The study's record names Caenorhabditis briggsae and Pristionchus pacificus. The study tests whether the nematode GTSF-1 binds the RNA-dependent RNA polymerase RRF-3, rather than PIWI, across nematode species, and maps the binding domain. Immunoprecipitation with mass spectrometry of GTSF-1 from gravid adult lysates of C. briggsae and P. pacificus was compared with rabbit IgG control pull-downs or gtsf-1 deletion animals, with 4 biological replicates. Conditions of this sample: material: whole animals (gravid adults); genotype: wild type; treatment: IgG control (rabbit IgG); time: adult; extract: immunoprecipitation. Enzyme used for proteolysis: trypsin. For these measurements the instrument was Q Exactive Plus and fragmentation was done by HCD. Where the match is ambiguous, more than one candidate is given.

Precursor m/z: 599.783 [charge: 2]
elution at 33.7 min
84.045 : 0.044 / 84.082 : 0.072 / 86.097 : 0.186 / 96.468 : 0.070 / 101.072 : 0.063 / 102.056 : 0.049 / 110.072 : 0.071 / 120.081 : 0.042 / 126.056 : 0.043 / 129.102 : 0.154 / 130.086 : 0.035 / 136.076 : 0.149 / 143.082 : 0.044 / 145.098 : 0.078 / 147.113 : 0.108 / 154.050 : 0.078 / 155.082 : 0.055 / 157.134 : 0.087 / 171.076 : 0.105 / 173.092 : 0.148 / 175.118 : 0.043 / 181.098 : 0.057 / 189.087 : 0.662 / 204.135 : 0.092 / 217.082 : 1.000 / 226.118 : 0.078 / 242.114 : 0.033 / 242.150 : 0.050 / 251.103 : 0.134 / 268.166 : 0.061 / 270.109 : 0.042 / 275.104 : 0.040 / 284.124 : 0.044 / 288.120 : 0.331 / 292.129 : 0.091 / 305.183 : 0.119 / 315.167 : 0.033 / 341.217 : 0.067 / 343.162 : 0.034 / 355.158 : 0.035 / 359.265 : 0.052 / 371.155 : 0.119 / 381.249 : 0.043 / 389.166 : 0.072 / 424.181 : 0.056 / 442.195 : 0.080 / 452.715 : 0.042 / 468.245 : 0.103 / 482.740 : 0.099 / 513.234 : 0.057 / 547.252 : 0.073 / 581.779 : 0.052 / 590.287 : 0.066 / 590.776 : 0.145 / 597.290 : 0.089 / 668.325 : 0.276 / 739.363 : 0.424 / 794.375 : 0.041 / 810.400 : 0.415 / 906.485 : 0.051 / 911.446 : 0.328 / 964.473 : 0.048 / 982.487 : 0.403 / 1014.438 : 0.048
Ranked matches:
1) SEATAAAEYTGK (prob. 99%)
PTMs: none; Theoretical neutral mass: 1197.5513 Da; Share of listed intensity explained: 75%; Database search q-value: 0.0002; From protein: Phosphoenolpyruvate carboxykinase [GTP] (WBGene00092128, A0A2A6BQ43); Protein positions: 490-501; Species: Pristionchus pacificus; Neutral mass: 1197.551 Da; Stretches of unproven order: S1-E2
Interpreted peaks:
* 217.082 = b2
* 189.087 = a2
* 739.363 = y7
* 810.400 = y8
* 982.487 = y10
* 288.120 = b3
* 911.446 = y9
* 668.325 = y6
* 129.102 = y1-H2O
* 136.076 = imm. Y
* 173.092 = internal AT
* 590.776 = precursor-H2O++
* 305.183 = y3
* 371.155 = b4-H2O
* 147.113 = y1
* 468.245 = y4
* 482.740 = y10-H2O++
* 204.135 = y2
* 597.290 = y5
* 442.195 = b5-H2O
* 145.098 = internal AT-CO
* 389.166 = b4
* 84.082 = imm. K-NH3
* 513.234 = b6-H2O
* 155.082 = internal AT-H2O
* 102.056 = imm. E
* 964.473 = y10-H2O
* 84.045 = imm. E-H2O
* 143.082 = internal AA
* 270.109 = b3-H2O
* 130.086 = y1-NH3
* 343.162 = internal AAAE
* 315.167 = internal ATAA